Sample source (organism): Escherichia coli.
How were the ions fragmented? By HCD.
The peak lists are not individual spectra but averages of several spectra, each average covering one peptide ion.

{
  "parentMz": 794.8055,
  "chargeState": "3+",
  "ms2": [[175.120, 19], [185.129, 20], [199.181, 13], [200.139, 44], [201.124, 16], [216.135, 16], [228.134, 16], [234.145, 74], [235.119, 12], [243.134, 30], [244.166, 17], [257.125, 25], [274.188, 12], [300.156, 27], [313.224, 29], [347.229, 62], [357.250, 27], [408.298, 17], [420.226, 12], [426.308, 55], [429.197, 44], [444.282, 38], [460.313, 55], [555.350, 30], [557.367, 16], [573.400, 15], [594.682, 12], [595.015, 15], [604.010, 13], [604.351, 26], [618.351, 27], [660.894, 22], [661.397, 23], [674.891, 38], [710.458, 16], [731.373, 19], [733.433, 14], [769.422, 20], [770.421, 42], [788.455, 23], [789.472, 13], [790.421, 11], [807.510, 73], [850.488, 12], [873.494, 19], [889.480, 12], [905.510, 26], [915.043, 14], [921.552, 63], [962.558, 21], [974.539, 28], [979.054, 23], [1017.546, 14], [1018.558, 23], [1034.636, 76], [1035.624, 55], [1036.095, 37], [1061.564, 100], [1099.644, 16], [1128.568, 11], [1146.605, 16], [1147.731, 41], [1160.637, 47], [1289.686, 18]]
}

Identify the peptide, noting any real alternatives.
LAKLEKWQTHLINPHIILSK
Conf.: 0.99

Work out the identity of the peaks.
y2 (234.15); y3 (347.23); y4 (460.31); y5 (573.40); y6 (710.46); y7 (807.51); y8 (921.55); y9 (1034.64); y10 (1147.73); y14^2 (850.49); y16^2 (979.05); y18^2 (1099.64); y18^3 (733.43); b2 (185.13); b3 (313.22); b4 (426.31); b5 (555.35); b10^2 (618.35); b11^2 (674.89); b13^2 (788.46); b15^2 (905.51); y2-H2O (216.14); b4-H2O (408.30); internal AK (200.14); internal LS (201.12); internal IN (228.13); internal PH (235.12); internal LE (243.13); internal PHIILS (661.40); y9 isotope (1035.62)